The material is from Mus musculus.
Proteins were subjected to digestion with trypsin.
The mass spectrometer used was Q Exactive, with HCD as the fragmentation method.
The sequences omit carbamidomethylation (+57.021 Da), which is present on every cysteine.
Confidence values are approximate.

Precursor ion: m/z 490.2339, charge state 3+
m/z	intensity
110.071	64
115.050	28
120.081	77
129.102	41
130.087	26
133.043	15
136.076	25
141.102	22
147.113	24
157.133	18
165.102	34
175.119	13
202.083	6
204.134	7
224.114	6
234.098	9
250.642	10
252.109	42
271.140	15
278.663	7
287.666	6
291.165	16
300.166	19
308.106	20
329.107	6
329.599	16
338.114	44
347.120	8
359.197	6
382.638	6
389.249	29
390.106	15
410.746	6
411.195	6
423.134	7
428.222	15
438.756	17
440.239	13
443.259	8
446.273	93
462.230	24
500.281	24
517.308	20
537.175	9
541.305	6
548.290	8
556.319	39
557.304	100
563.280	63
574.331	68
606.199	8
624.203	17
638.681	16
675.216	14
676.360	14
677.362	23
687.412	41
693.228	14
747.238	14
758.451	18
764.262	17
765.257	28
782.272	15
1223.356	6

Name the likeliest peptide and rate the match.
FCDNSSAIQGK(gg)K, probability 99%

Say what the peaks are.
120.081  immonium F
129.102  y1-H2O
130.087  y1-NH3
133.043  immonium C(cam)
147.113  y1
202.083  int NS
287.666  y4 2+
300.166  int GK(gg)
308.106  b2
389.249  y2
390.106  int CDN
423.134  b3
428.222  int QGK(gg)
446.273  y3
537.175  b4
541.305  int IQGK(gg)
556.319  y4-H2O
557.304  y4-NH3
574.331  y4
606.199  b5-H2O
624.203  b5
687.412  y5
693.228  b6-H2O
758.451  y6
764.262  b7-H2O
765.257  b7-NH3
782.272  b7

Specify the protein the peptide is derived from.
Phosphoribosylformylglycinamidine synthase (Pfas, Q5SUR0), residues 269 to 280.